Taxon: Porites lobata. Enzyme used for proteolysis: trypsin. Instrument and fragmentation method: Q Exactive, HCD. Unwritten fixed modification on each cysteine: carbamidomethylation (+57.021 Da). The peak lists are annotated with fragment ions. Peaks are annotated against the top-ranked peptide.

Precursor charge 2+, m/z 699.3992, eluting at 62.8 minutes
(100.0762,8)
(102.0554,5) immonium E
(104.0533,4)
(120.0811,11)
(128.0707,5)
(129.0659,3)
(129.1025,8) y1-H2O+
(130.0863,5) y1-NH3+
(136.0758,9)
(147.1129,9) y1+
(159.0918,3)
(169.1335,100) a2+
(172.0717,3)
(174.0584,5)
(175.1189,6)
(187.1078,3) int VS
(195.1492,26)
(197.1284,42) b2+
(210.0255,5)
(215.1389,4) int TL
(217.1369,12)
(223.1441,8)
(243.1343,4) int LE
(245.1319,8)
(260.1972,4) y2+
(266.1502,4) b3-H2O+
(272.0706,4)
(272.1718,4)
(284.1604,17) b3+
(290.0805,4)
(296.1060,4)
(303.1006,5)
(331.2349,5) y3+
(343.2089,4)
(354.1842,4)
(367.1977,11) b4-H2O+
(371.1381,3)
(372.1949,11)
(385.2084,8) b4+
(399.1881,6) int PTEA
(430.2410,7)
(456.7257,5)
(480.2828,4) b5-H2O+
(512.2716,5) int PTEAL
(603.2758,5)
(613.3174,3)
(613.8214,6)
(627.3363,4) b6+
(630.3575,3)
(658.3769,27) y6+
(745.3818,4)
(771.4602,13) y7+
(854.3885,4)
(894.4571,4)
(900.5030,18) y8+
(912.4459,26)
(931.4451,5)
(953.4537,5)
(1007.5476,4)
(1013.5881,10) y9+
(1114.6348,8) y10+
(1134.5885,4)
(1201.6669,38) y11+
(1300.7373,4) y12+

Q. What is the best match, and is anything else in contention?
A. PVSTLELPTEALK
Posterior probability: 99%
Not ruled out: -

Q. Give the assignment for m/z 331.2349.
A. Ion: y3+. m/z: 331.2349. Corresponds to the last 3 residues (ALK), charge 1+.